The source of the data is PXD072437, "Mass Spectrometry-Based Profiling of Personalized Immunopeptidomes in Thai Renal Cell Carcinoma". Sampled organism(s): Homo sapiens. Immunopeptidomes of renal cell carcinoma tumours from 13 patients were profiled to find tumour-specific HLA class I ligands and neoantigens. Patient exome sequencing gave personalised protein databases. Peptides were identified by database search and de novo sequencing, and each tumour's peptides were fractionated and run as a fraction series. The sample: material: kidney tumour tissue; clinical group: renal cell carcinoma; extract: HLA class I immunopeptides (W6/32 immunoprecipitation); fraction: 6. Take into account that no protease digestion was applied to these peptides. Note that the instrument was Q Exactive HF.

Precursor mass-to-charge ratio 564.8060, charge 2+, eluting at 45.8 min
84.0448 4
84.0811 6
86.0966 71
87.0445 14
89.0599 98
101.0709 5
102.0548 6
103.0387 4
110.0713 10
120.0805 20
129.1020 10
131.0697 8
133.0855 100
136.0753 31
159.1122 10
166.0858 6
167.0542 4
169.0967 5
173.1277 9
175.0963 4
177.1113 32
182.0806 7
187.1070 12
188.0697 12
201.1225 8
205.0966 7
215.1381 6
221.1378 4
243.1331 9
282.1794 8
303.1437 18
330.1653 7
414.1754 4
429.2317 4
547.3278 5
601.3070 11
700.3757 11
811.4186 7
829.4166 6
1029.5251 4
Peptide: VSLEVGLQHF
How sure: very strong
Order not shown by the fragments: G6-Q8
Explained peaks:
84.0448 4 imm(E-H2O)
84.0811 6 ?
86.0966 71 imm(L/I)
87.0445 14 ?
89.0599 98 ?
101.0709 5 imm(Q)
102.0548 6 imm(E)
103.0387 4 ?
110.0713 10 imm(H)
120.0805 20 imm(F)
129.1020 10 ?
131.0697 8 ?
133.0855 100 ?
136.0753 31 ?
159.1122 10 a2
166.0858 6 y1
167.0542 4 ?
169.0967 5 b2-H2O
173.1277 9 ?
175.0963 4 ?
177.1113 32 ?
182.0806 7 ?
187.1070 12 b2
188.0697 12 ?
201.1225 8 ?
205.0966 7 ?
215.1381 6 ?
221.1378 4 ?
243.1331 9 ?
282.1794 8 b3-H2O
303.1437 18 y2
330.1653 7 internal SLE
414.1754 4 y3-NH3
429.2317 4 b4
547.3278 5 ?
601.3070 11 y5
700.3757 11 y6
811.4186 7 ?
829.4166 6 y7
1029.5251 4 y9